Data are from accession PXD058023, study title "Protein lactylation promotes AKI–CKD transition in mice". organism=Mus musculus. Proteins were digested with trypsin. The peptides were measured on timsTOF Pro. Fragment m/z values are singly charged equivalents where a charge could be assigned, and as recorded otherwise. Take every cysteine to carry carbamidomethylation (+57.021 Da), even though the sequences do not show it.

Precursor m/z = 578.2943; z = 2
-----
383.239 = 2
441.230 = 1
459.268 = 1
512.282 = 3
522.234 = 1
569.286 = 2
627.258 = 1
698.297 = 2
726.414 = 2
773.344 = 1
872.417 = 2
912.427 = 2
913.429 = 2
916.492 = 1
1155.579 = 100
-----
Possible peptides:
1. K(hib)NWEEVHK (very low)
Annotated peaks: 383.239: y3, 512.282: y4, 773.344: b5, 872.417: b6, 569.286: parent-H2O++, 1155.579: parent